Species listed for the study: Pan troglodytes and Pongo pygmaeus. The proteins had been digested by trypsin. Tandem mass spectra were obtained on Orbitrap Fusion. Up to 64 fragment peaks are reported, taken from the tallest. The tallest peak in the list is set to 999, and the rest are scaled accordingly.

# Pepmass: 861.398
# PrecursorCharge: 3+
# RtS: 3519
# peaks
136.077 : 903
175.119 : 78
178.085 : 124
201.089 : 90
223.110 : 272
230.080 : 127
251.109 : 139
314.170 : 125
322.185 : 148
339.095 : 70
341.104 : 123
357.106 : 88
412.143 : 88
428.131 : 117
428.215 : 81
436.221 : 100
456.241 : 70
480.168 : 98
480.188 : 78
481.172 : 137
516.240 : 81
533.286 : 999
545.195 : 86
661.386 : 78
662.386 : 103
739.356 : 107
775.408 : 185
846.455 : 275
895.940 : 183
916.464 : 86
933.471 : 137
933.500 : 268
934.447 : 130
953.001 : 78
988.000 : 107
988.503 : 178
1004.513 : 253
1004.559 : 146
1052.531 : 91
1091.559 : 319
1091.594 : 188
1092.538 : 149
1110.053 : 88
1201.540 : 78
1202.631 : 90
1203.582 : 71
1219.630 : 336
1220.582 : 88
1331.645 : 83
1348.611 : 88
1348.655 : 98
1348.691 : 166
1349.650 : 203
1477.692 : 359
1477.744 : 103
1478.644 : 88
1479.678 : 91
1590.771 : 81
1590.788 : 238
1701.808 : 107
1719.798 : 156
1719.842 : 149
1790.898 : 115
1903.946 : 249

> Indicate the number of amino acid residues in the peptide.
Residues: 24.

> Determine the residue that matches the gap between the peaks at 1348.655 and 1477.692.
That is a gap of 129.037, so it matches glutamate (E) (residue mass 129.043).

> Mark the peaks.
mz,ion
175.119,y1
322.185,y2
533.286,y4
661.386,y5
775.408,y6
846.455,y7
933.500,y8
1004.513,y9
1091.559,y10
1219.630,y11
1348.655,y12
1477.692,y13
739.356,y13(2+)
1590.788,y14
1719.842,y15
1790.898,y16
895.940,y16(2+)
1903.946,y17
988.000,y18(2+)
480.168,b4
916.464,y8-NH3
1331.645,y12-NH3
1701.808,y15-H2O
223.110,a2
201.089,int. AE
314.170,int. LAE
136.077,imm(Y)
988.503,y18(2+) 13C

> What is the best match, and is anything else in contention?
YSNDGAALAELEEQSASANKPNFR
Reliability: 0.99
Competing matches: none

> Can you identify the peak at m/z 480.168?
It is b4 at m/z 480.168: the first 4 residues (YSND), charge 1+.

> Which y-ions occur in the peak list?
y1, y2, y4, y5, y6, y7, y8, y9, y10, y11, y12, y13, y14, y15, y16, y17 and y18.